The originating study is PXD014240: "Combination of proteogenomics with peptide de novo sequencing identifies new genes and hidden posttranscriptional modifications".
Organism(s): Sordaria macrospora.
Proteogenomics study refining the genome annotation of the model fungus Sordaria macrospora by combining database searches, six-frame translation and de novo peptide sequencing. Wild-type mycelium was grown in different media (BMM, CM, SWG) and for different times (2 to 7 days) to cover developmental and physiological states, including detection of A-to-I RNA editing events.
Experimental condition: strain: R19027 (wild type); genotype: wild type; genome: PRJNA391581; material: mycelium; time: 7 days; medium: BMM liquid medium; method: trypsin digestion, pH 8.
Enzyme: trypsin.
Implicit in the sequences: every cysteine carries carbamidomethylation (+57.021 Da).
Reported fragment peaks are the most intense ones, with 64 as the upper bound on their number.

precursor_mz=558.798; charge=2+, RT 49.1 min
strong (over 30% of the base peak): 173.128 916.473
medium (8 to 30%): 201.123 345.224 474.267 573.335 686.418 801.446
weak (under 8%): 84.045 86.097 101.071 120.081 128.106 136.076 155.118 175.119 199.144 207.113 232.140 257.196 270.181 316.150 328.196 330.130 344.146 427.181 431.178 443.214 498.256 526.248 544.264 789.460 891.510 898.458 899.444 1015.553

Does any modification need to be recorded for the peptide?
No, none.

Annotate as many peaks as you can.
y1: 175.119
y2: 232.140
y3: 345.224
y4: 474.267
y5: 573.335
y6: 686.418
y7: 801.446
y8: 916.473
b2: 201.123
b3: 316.150
b4: 431.178
b5: 544.264
y3-NH3: 328.196
y8-H2O: 898.458
y8-NH3: 899.444
b5-H2O: 526.248
a2: 173.128
VDD internal: 330.130
DDL internal: 344.146
VDDL internal: 443.214
imm E-H2O: 84.045
imm L/I: 86.097

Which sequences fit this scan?
TVDDLVELGR [very strong, 99%]

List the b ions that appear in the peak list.
b2, b3, b4 and b5.